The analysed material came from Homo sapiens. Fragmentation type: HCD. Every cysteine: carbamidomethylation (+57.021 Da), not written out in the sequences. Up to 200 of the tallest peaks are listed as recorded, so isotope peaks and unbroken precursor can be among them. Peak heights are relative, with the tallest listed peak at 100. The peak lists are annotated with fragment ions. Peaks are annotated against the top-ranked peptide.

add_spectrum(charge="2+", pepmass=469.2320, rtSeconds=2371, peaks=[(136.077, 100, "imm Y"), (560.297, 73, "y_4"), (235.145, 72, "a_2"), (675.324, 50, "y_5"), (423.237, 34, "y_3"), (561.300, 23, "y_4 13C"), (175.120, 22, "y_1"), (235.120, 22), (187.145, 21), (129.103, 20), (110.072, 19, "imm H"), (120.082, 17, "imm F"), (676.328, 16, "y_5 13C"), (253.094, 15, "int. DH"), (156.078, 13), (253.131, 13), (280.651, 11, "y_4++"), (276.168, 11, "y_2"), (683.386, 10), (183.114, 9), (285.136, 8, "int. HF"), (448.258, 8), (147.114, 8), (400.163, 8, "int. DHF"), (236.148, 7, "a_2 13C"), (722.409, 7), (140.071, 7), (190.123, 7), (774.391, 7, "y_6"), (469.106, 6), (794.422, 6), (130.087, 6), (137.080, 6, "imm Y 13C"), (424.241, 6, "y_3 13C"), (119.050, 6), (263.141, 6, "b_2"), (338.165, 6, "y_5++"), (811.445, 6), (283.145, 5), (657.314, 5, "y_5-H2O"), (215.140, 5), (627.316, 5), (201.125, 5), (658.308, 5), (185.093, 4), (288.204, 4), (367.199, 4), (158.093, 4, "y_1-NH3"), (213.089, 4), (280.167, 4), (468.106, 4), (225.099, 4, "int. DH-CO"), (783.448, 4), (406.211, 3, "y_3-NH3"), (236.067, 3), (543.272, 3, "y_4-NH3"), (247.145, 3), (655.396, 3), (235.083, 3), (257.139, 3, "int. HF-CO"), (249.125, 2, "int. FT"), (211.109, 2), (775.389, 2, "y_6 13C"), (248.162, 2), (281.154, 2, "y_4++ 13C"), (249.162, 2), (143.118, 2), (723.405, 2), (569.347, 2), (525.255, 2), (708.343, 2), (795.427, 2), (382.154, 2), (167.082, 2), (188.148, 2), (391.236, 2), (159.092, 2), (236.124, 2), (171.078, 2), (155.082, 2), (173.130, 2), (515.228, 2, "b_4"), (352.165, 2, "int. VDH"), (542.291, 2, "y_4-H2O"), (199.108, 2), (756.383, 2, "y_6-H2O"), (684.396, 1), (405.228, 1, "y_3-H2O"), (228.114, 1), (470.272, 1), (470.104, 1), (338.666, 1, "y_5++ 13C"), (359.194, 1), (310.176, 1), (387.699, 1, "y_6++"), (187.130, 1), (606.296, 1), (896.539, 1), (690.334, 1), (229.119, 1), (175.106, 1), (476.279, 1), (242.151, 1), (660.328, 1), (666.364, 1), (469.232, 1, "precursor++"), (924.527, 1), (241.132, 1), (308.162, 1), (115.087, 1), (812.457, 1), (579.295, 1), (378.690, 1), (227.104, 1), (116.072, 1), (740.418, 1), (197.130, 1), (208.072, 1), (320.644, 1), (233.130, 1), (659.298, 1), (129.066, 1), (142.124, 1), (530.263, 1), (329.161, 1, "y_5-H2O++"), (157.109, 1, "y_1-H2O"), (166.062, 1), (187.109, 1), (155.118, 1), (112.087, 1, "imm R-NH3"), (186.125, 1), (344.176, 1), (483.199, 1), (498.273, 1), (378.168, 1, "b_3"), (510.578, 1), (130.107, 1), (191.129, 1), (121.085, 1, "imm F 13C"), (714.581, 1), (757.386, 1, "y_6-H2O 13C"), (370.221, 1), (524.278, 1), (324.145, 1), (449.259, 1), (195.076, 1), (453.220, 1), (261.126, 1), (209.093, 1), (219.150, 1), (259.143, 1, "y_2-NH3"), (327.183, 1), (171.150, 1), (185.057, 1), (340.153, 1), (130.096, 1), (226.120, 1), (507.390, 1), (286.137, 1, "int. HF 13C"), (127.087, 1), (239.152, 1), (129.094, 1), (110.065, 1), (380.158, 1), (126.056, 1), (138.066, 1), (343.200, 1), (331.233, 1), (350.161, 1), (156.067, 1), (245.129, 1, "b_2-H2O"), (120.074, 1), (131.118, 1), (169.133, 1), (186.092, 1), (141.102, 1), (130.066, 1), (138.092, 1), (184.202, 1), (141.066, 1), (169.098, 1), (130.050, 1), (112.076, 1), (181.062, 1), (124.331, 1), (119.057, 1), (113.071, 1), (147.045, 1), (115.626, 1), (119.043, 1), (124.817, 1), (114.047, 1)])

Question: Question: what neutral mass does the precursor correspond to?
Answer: Computed: 936.449 Da. Method: (m/z − 1.00728) × 2.

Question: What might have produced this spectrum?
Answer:
1) YVDHFTR - 0.99

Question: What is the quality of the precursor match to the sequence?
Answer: m/z calculated: 469.2300. Resulting error: +4.3 ppm.

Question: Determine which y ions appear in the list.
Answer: y1, y2, y3, y4, y5 and y6.

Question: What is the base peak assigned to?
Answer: The ion observed at m/z 136.077 is imm Y. It represents the immonium ion of tyrosine.